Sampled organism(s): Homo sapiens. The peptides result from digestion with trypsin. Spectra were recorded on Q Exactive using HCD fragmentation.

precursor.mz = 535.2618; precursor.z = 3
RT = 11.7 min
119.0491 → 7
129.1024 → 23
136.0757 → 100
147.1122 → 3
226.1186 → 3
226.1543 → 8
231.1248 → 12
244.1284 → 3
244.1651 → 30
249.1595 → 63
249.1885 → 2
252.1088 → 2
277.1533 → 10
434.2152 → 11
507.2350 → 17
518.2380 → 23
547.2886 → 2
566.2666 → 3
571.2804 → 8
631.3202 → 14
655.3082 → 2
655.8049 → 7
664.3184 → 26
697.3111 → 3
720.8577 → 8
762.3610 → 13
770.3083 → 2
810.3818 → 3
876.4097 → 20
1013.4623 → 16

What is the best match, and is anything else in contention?
YIADKHNMLGGC(+57.02)PK
ID confidence: high

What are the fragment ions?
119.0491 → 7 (none)
129.1024 → 23 (y_1-H2O)
136.0757 → 100 (imm(Y))
147.1122 → 3 (y_1)
226.1186 → 3 (none)
226.1543 → 8 (y_2-H2O)
231.1248 → 12 (none)
244.1284 → 3 (int. DK)
244.1651 → 30 (y_2)
249.1595 → 63 (a_2)
249.1885 → 2 (none)
252.1088 → 2 (int. HN)
277.1533 → 10 (b_2)
434.2152 → 11 (none)
507.2350 → 17 (y_9^2)
518.2380 → 23 (y_5)
547.2886 → 2 (none)
566.2666 → 3 (none)
571.2804 → 8 (y_10^2)
631.3202 → 14 (y_6)
655.3082 → 2 (y_12-H2O^2)
655.8049 → 7 (y_12-NH3^2)
664.3184 → 26 (y_12^2)
697.3111 → 3 (none)
720.8577 → 8 (y_13^2)
762.3610 → 13 (y_7)
770.3083 → 2 (none)
810.3818 → 3 (none)
876.4097 → 20 (y_8)
1013.4623 → 16 (y_9)

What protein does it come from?
Glutathione S-transferase class-mu 26 kDa isozyme (P08515, Schistosoma japonicum), residues 74 to 87.